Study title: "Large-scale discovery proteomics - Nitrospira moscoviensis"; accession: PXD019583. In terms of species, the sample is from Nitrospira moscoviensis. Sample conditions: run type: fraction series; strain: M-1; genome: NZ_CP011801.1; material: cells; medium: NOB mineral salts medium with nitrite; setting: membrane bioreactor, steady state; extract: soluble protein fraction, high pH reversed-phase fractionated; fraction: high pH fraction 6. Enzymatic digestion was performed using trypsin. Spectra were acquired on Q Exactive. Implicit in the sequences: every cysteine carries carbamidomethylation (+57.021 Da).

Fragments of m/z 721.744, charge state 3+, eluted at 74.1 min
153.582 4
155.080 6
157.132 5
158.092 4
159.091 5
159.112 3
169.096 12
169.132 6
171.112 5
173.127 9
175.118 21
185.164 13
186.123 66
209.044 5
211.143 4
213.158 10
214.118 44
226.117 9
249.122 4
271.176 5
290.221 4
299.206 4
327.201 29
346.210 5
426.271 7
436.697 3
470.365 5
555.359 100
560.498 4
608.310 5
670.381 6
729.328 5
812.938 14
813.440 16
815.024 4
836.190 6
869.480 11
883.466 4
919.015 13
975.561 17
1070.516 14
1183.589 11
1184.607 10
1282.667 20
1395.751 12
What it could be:
1. NVIVIGASNRQDLIDPAVLR	highly likely, 90%
Molecular formula: C94H163N29O29; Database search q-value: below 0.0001; Protein: Proteasome-associated ATPase (arc, A0A0K2GG68); Position in protein: 391-410; Species: Nitrospira moscoviensis; Stretches of unproven order: N1-V2, G6-I14, P16-L19
Fragment assignments: 158.092 = y1-NH3, 169.096 = internal PA, 171.112 = internal IG, 175.118 = y1, 185.164 = internal VI-CO, 186.123 = a2, 213.158 = internal VI, 214.118 = b2, 271.176 = y2-NH3, 299.206 = a3, 327.201 = b3, 426.271 = b4, 555.359 = y5, 670.381 = y6, 812.938 = y15++, 813.440 = y15++ 13C, 869.480 = y16++, 919.015 = y17++, 975.561 = y18++